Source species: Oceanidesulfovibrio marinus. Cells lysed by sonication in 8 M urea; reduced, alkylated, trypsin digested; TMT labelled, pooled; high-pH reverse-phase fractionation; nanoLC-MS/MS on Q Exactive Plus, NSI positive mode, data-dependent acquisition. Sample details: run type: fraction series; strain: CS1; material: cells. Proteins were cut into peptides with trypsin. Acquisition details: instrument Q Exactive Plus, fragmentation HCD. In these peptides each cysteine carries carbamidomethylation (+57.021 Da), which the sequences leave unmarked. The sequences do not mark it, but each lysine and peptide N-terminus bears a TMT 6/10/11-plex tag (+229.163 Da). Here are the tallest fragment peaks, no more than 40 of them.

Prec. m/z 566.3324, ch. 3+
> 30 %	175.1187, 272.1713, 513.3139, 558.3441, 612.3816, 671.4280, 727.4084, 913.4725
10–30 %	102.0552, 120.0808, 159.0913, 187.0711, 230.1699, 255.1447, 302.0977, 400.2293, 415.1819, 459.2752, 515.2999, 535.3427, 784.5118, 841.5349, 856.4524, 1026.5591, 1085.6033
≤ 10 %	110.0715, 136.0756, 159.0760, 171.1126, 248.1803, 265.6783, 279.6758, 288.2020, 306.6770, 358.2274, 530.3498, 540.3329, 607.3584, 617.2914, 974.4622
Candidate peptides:
  QTVILGEDVIQPR | 0.99
Modifications: only the fixed ones
Formula: C72[13C]4H130N19[15N]O23
Precursor mass error: +1.9 ppm
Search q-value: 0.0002
Protein: Transcription-repair-coupling factor (mfd, A0ABX6NC67)
Protein's organism: Oceanidesulfovibrio marinus
Residues the ladder does not order: none
Ion assignments: b4+ at 671.4280, b3+ at 558.3441, y4+ at 513.3139, y8+ at 913.4725, y2+ at 272.1713, y1+ at 175.1187, y6+ at 727.4084, y5+ at 612.3816, y3+ at 400.2293, b2+ at 459.2752, b5+ at 784.5118, int GED at 302.0977, int GE at 187.0711, tag ion at 230.1699, y2-NH3+ at 255.1447, b8+ at 1085.6033, y9+ at 1026.5591, int LGED at 415.1819, immonium E at 102.0552, y7+ at 856.4524, b6+ at 841.5349, int GE-CO at 159.0760, b3-H2O+ at 540.3329, b1+ at 358.2274, a3+ at 530.3498, int LG at 171.1126